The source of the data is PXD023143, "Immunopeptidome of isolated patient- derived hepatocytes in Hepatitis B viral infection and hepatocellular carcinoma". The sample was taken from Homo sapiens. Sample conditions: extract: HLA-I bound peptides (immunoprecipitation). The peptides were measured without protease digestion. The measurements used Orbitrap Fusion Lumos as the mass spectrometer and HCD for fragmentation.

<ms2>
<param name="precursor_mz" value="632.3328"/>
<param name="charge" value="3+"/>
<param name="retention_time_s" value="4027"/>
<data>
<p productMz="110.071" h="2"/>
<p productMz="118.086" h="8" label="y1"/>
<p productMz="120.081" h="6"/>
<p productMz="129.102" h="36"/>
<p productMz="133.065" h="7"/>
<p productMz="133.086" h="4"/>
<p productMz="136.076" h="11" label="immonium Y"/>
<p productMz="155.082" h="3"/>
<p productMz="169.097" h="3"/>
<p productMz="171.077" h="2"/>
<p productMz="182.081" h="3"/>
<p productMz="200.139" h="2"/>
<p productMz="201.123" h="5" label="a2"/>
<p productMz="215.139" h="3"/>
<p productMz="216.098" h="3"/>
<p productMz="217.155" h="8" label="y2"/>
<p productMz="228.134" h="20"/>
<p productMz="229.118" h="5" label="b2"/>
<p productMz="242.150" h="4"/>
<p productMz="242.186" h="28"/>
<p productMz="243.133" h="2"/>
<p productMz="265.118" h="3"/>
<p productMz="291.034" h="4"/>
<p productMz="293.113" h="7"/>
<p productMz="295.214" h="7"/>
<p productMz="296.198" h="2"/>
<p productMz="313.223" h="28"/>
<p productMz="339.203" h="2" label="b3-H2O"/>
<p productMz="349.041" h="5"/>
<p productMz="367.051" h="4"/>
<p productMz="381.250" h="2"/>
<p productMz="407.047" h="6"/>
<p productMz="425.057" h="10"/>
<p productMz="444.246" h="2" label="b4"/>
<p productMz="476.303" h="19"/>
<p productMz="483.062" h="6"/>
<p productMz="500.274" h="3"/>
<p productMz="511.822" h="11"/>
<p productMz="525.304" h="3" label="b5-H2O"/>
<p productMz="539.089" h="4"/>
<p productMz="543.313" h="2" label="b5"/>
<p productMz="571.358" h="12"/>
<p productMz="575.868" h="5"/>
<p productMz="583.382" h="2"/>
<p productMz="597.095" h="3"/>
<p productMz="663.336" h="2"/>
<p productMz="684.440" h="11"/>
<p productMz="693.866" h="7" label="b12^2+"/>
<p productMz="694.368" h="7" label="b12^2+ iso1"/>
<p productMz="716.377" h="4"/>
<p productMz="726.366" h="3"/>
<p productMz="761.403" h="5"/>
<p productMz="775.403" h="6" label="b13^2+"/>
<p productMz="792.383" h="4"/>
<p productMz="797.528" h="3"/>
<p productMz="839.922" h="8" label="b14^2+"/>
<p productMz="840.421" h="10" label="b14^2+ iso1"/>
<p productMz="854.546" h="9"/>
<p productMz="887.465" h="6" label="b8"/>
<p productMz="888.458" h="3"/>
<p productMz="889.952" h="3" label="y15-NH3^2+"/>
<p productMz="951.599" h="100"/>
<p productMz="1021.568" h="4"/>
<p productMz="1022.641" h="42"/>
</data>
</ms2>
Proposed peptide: VEKSVTGWKEIEYEVV (confidence 90%)
PTMs: none | Formula: C87H135N19O28 | Calculated mass: 1893.9724 Da | Precursor error: +2.2 ppm | Bond coverage: 8 of 15 | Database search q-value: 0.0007 | Taxon: Homo sapiens | Precursor neutral mass: 1893.977 Da